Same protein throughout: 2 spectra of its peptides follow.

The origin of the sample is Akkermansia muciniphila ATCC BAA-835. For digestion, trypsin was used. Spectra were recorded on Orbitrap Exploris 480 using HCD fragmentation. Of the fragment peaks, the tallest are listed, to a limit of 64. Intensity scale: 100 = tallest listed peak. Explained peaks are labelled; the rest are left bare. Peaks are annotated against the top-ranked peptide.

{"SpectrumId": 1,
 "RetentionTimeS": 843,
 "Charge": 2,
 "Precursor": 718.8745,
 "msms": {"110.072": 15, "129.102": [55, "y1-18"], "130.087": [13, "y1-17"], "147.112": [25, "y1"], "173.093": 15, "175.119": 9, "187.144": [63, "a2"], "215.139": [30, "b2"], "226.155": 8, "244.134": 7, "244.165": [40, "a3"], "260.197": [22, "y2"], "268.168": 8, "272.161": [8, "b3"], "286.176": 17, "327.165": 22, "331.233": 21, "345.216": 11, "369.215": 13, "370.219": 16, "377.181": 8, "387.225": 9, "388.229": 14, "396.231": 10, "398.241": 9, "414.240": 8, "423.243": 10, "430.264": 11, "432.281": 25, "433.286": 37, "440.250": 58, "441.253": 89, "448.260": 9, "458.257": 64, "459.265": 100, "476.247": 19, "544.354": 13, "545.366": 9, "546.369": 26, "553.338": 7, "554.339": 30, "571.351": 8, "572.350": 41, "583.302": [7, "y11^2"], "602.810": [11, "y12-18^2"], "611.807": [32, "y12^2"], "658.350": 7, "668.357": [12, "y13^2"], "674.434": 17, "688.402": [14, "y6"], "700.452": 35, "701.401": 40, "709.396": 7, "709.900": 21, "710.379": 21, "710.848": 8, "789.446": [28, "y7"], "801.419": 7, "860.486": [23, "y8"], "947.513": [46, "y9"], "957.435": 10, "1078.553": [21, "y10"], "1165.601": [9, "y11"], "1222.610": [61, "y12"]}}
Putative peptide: TLGSMSATGQDKIK
Certainty: 0.99

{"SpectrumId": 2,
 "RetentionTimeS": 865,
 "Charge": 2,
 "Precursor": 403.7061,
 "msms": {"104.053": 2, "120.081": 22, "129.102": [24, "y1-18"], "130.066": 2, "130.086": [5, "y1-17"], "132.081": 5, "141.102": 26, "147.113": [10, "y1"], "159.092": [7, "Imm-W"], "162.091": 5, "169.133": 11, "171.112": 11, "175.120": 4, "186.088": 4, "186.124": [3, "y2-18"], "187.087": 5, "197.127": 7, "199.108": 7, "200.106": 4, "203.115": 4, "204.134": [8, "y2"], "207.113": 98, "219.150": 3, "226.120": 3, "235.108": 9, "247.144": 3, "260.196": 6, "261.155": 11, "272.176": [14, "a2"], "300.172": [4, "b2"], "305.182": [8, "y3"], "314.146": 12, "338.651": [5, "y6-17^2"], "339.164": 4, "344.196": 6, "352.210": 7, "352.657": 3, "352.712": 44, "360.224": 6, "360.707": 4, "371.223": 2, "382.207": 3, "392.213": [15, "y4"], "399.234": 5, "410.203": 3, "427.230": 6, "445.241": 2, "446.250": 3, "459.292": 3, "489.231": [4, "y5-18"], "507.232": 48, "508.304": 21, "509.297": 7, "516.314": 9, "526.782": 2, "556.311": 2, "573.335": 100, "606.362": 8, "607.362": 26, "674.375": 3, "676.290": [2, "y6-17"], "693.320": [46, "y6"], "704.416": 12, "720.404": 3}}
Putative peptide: LWDSTGK
Certainty: 0.99
Apparently also in the isolation window: SFGGAQLK, 2+, precursor 404.22. Ions: 235.108 b2; 260.196 y2; 459.292 y4; 516.314 y5; 573.335 y6; 720.404 y7

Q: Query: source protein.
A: Acetylornithine and succinylornithine aminotransferase (Amuc_0872, B2UQH0).

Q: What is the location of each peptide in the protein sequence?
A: LWDSTGK (30-36), TLGSMSATGQDKIK (144-157).

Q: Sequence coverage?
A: Together they cover 21 out of 418 residues (5%).